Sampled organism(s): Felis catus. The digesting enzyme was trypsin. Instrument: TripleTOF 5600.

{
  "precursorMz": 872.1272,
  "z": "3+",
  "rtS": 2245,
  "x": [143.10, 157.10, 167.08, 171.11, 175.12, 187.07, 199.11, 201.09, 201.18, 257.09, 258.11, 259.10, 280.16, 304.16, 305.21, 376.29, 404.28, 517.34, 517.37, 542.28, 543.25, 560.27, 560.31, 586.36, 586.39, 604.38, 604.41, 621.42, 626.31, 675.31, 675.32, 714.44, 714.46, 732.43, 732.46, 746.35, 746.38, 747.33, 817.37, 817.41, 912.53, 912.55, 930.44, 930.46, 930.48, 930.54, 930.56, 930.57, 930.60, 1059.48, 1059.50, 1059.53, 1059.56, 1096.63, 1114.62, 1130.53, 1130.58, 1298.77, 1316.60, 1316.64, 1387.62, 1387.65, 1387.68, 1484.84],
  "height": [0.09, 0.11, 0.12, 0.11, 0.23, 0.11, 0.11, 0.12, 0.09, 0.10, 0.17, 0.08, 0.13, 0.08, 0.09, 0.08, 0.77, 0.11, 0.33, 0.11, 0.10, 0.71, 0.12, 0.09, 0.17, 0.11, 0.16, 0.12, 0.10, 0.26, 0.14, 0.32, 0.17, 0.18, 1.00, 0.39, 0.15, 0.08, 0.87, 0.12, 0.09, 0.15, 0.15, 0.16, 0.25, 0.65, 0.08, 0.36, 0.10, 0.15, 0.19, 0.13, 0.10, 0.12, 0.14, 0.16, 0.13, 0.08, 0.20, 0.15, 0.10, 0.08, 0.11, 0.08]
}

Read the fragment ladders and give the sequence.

The precursor is at m/z 872.1272, its charge is 3+, and its neutral mass is 2613.360 Da.

Beginning at water plus a proton (19.018), read the y ions from the C-terminus:
y1 175.12: +156.10 = R
y2 304.16: +129.04 = E
y4 560.27: +256.11 = a gap consistent with Q + Q
y5 675.31: +115.04 = D
y6 746.35: +71.04 = A
y7 817.37: +71.02 = A
y8 930.46: +113.09 = L/I
y9 1059.50: +129.04 = E
y10 1130.53: +71.03 = A
y ion 1316.60: +186.07 = perhaps W, or A + D, or E + G (order unknown)
y ion 1387.65: +71.05 = A
Final y -> MH+: 1226.72 = an unresolved gap

b series, read from the N-terminus, beginning at a proton (1.007):
b1 404.28: +403.27 = V with the terminal +304.21
b2 517.37: +113.09 = L/I
b3 604.41: +87.04 = S
b4 732.46: +128.05 = Q
b6 930.56: +198.10 = perhaps P + T (order unknown)
b ion 1114.62: +184.06 = an unresolved gap

Joining the ladders at b 1114.62 and y 1387.65: 113.10 = L/I

So far the sequence reads (+304.21)-VLSQ[198.10][184.06]LA[186.07]AELAAD[256.11]ER, with masses in place of the unread parts. L is written for L/I.

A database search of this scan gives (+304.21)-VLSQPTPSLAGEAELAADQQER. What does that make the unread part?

PT weighs 198.100, for the gap of 198.10.
PS weighs 184.085, for the gap of 184.06.
GE weighs 186.064, for the gap of 186.07.
QQ weighs 256.117, for the gap of 256.11.
The whole peptide comes to 2613.355 Da, against 2613.360 measured.

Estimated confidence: 0.99
Assignments: internal-PT-CO at 171.11 | y1 at 175.12 | internal-PT at 199.11 | internal-EA at 201.09 | y2 at 304.16 | intact tag at 305.21 | a1 at 376.29 | b1 at 404.28 | b2 at 517.37 | y4-H2O at 542.28 | y4-NH3 at 543.25 | y4 at 560.27 | b3-H2O at 586.39 | b3 at 604.41 | y5 at 675.31 | b4-H2O at 714.44 | b4 at 732.46 | y6 at 746.35 | y7 at 817.37 | b6-H2O at 912.55 | y8 at 930.46 | b6 at 930.56 | y9 at 1059.50 | b8-H2O at 1096.63 | b8 at 1114.62 | y10 at 1130.53 | b10 at 1298.77 | y12 at 1316.60 | y13 at 1387.65 | b12 at 1484.84